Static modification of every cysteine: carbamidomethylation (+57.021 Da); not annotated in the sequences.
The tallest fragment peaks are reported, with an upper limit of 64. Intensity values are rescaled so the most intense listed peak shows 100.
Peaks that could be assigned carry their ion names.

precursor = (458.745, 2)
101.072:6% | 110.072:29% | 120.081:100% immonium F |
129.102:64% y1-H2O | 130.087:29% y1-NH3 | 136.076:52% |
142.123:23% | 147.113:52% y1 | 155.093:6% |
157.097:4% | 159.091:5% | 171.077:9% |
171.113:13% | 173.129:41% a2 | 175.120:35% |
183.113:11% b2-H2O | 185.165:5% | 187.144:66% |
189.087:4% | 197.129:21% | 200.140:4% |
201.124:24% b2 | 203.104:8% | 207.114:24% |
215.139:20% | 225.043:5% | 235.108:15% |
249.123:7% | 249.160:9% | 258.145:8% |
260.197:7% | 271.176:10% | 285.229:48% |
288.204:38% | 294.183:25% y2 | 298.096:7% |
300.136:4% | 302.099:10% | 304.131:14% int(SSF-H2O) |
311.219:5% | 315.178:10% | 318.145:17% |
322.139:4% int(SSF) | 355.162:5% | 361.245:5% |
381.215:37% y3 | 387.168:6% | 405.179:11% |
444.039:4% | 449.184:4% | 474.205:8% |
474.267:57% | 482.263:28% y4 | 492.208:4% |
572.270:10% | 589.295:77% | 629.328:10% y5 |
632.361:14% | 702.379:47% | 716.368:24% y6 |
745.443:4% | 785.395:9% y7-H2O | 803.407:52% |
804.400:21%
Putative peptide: ISSFTSFK
Confidence in the match: 99%
Share of listed intensity explained: 35%
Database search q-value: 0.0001
Residues the ladder does not order: I1-S2

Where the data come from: The sample: material: cell pellet. The digestion used trypsin. Tandem mass spectra were obtained on Q Exactive.